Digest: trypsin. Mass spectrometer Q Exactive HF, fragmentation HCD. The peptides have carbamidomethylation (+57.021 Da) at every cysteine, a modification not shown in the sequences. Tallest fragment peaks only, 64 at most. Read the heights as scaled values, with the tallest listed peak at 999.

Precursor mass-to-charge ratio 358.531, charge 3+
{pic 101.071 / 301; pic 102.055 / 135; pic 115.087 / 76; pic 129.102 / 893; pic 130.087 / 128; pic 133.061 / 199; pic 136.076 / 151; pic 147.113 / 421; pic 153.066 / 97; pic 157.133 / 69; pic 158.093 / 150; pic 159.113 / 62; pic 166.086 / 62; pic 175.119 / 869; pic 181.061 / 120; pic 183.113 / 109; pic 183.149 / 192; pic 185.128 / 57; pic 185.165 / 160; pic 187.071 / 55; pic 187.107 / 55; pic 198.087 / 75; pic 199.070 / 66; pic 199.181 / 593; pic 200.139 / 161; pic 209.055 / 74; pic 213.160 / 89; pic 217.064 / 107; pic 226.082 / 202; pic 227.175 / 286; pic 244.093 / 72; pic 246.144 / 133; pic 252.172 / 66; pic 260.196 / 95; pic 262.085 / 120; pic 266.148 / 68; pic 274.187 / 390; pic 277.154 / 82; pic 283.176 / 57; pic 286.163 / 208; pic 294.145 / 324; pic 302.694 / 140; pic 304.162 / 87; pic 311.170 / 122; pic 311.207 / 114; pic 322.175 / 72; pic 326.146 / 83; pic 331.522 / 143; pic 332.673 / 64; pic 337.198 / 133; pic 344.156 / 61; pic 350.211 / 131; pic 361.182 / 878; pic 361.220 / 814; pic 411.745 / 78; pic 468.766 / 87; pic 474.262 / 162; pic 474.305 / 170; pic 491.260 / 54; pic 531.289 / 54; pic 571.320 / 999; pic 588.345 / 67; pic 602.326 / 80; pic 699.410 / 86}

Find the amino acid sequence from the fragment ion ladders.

Precursor m/z 358.531, charge 3+, neutral mass 1072.571 Da.

Here is the y series, read from the C-terminus and starting from water plus a proton (19.018):
y1 175.119: +156.101 = R
y2 304.162: +129.043 = E
y3 361.182: +57.020 = G
y4 474.262: +113.080 = L/I
y5 571.320: +97.058 = P
y6 699.410: +128.090 = K
MH+ exceeds the last y ion by 374.17, corresponding to a gap of unknown composition

The steps fix <gap 374.17>KPLGER, where a mass stands for residues that they leave open. L is written for L/I.

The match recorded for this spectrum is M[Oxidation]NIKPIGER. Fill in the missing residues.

374.17: M[Oxidation]NI, 374.162 by calculation
The peptide's calculated mass is 1072.570 Da.

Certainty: secure, 99%
Peaks accounted for: 175.119 is y1 +R, 304.162 is y2 +E, 361.182 is y3 +G, 474.262 is y4 +I, 571.320 is y5 +P, 286.163 is y5^2, 699.410 is y6 +K, 350.211 is y6^2, 262.085 is b2 +M[Oxidation]N, 158.093 is y1-17, 344.156 is y3-17, 198.087 is b2-64, 311.170 is b3-64, 337.198 is prec-64^3, 102.055 is imm(E)